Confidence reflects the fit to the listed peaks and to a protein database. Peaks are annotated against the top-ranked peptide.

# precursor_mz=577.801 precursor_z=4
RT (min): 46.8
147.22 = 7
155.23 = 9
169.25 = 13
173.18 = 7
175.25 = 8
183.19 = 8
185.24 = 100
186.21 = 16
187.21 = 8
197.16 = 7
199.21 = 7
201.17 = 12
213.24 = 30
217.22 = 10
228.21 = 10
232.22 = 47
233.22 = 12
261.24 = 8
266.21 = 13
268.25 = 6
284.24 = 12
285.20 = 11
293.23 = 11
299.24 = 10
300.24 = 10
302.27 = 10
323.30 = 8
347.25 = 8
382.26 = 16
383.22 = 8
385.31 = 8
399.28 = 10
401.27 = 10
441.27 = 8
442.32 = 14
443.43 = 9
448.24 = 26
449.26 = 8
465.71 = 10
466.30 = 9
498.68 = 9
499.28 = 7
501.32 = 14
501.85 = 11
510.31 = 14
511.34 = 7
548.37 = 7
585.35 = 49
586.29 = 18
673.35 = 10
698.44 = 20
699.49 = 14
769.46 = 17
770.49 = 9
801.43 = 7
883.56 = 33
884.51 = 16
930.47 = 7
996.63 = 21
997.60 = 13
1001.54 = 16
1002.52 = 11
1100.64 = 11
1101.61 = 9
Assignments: 175.25 (y1 +R) | 232.22 (y2 +G) | 347.25 (y3 +D) | 448.24 (y4 +T) | 585.35 (y5 +H) | 698.44 (y6 +L) | 769.46 (y7 +A) | 385.31 (y7++) | 883.56 (y8 +N) | 442.32 (y8++) | 996.63 (y9 +I) | 548.37 (y10++ +V) | 213.24 (b2 +LV) | 185.24 (a2) | 293.23 (y5++ or b3-NH3) | 449.26 (y4 isotope) | 586.29 (y5 isotope) | 884.51 (y8 isotope) | 997.60 (y9 isotope)
Sequence: LVPFHQYQEAVINALHTDGR [0.99]
Mods: none | Formula: C104H158N30O30 | Calculated mass: 2307.1760 Da | Backbone bonds with an ion: 11 of 19 | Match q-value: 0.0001 | From protein: Enoyl-[acyl-carrier-protein] reductase, mitochondrial (LOC411662, A0A7M7R813) | Organism: Apis mellifera | Precursor neutral mass: 2307.175 Da | Order not fixed by the main ion series: L1-V2, P3-A10

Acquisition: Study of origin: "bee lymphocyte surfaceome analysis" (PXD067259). Species of origin: Apis mellifera. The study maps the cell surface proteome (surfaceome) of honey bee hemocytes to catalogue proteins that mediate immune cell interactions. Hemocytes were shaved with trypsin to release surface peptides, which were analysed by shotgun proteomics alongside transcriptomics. Experimental condition: material: hemocytes; extract: cell-surface tryptic shaving peptides. Proteins were digested with trypsin. Setup: Orbitrap Exploris 240, HCD. Low-resolution MS/MS; allow 0.5 m/z on fragment masses.